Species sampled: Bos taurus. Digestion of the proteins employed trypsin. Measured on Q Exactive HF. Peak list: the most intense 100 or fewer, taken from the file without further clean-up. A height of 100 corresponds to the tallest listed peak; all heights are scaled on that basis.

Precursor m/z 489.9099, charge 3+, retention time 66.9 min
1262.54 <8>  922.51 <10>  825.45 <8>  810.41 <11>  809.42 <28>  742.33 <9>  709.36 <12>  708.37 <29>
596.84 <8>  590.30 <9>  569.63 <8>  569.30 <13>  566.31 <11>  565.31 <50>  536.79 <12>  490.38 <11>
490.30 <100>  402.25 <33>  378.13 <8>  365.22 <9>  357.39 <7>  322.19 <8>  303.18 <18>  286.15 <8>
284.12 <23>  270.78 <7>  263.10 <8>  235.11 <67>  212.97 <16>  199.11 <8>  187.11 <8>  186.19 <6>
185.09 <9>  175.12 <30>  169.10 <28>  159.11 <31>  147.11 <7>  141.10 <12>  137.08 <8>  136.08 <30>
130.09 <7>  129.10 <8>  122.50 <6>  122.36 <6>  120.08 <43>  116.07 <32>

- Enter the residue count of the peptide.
  Residue count: 12.

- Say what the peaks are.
  imm F 120.08 | imm Y 136.08 | imm Y iso1 137.08 | internal-PA-CO 141.10 | internal-PA 169.10 | y1 175.12 | a2 235.11 | b2 263.10 | internal-DPA 284.12 | y2-NH3 286.15 | y2 303.18 | b3 378.13 | y3 402.25 | y9-H2O^2 536.79 | y4 565.31 | y4 iso1 566.31 | y5 708.37 | y6 809.42 | y6 iso1 810.41

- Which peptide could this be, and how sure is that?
  DFDPALTE(+14.02)YVQR
Reliability: very likely
Alternatives: -

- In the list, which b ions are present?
  b2 and b3.

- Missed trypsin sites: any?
  None present.